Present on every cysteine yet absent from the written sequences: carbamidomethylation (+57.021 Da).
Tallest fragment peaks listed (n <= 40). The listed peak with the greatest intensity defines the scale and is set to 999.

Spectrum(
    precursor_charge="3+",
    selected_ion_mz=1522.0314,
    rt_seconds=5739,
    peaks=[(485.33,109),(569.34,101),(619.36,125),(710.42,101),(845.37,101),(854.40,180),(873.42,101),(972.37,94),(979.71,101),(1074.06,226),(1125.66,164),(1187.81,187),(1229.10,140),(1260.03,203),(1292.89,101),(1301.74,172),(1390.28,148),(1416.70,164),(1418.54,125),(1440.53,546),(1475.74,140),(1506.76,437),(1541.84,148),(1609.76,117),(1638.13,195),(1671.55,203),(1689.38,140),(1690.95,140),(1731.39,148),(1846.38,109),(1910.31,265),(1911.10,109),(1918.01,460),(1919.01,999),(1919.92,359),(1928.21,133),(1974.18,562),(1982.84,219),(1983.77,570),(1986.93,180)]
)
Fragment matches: 710.42 (y5+); 845.37 (y13++); 873.42 (y6+); 972.37 (b9-H2O+); 1301.74 (y10+); 1416.70 (y11+); 1506.76 (b14+); 1671.55 (y28-H2O++ or y13-H2O+); 1846.38 (b33++); 1918.01 (y32++); 1919.01 (b34-H2O++); 1928.21 (b34++); 1982.84 (y33++); 1983.77 (b18+)
Candidate sequences: {"VSDTVVEPYNTTLSVHQLVENSDESMCIDN(+0.98)EALYDICFR": "low, 50%"}

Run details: The analysed material came from Trypanosoma brucei brucei TREU927. Digestion: trypsin. Acquired on LTQ Orbitrap Elite. The fragment scans are low resolution (about ±0.5 m/z).